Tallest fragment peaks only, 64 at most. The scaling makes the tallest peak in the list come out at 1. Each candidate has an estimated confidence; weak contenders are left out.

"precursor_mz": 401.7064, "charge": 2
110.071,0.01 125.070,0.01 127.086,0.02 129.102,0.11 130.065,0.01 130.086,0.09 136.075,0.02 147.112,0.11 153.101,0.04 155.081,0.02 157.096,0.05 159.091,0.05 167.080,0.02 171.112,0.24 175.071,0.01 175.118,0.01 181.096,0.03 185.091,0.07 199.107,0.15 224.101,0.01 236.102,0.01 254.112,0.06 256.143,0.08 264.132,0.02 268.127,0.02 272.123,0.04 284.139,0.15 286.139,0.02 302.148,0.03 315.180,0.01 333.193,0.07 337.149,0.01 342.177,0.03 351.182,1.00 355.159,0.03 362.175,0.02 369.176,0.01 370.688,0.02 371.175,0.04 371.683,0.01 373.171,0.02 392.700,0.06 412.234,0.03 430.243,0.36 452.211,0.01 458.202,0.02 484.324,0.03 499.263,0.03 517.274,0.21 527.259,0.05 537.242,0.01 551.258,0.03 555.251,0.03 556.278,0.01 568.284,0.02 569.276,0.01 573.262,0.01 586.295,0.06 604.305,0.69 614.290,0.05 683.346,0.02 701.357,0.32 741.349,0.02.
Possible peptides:
  TPSSPWK [0.99]
PTMs: none
Calculated monoisotopic mass: 801.4021 Da
Precursor error: -4.8 ppm
Cleavages seen: 6 of 6
Precursor neutral mass: 801.398 Da
Order taken from the database: none
Interpreted peaks:
147.11,y1 +K
333.19,y2 +W
430.24,y3 +P
517.27,y4 +S
604.31,y5 +S
701.36,y6 +P
351.18,y6 2+
199.11,b2 +TP
286.14,b3 +S
373.17,b4 +S
129.10,y1-H2O
130.09,y1-NH3
315.18,y2-H2O
412.23,y3-H2O
499.26,y4-H2O
586.30,y5-H2O
683.35,y6-H2O
342.18,y6-H2O 2+
181.10,b2-H2O
268.13,b3-H2O
355.16,b4-H2O
452.21,b5-H2O
171.11,a2
392.70,precursor-H2O 2+
157.10,PS-CO internal
167.08,PS-H2O internal
175.07,SS internal
185.09,PS internal
254.11,PSS-H2O internal
256.14,PW-CO internal
272.12,PSS internal
284.14,PW internal
369.18,PSSP internal
458.20,SSPW internal
555.25,PSSPW internal
159.09,immonium W

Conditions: The sample was obtained from Homo sapiens. The protein sample was treated with trypsin for digestion. The spectra were recorded with HCD fragmentation.